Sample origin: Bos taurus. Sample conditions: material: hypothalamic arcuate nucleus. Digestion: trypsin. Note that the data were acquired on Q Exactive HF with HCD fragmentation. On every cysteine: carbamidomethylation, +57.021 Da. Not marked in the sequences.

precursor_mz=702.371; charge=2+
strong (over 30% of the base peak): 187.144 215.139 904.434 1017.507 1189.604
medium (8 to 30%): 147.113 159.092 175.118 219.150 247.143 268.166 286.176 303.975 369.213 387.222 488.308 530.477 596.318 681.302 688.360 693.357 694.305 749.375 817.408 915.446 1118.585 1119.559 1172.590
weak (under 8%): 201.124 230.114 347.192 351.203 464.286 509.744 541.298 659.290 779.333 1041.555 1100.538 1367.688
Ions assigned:
m/z 147.11: y1
m/z 347.19: y3
m/z 688.36: y6
m/z 817.41: y7
m/z 904.43: y8
m/z 1017.51: y9
m/z 1189.60: y11
m/z 215.14: b2
m/z 286.18: b3
m/z 387.22: b4
m/z 201.12: y2-NH3
m/z 1172.59: y11-NH3
m/z 268.17: b3-H2O
m/z 369.21: b4-H2O
m/z 187.14: a2
m/z 693.36: parent-H2O++
Proposed peptide: TLATLSENNLEAK
Confidence: 99%
Backbone bonds with an ion: 8 of 12; Source protein: Large ribosomal subunit protein mL46 (MRPL46, Q3SZ22); Order not shown by the fragments: T1-L2, N8-L10, E11-A12